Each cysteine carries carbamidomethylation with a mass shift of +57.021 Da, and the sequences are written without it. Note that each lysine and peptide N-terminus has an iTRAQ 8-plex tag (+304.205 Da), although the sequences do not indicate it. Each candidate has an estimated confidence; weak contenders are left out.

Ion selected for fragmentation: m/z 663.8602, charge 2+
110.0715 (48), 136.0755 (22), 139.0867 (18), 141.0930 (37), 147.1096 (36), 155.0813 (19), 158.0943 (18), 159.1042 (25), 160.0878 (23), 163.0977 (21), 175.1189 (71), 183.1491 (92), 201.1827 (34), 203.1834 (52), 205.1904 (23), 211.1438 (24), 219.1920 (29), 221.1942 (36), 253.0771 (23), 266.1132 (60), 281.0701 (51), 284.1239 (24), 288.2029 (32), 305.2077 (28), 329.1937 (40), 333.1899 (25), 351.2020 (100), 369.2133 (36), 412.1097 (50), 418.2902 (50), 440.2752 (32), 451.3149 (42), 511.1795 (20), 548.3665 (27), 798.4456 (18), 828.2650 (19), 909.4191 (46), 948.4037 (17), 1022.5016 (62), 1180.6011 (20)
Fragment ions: nothing assigned
Plausible peptides: no confident match
Measured neutral mass: 1325.706 Da

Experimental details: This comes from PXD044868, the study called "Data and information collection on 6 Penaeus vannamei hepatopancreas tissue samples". The sample analysed here came from Penaeus vannamei. Peptides were generated by digestion with trypsin. Measured on Q Exactive HF.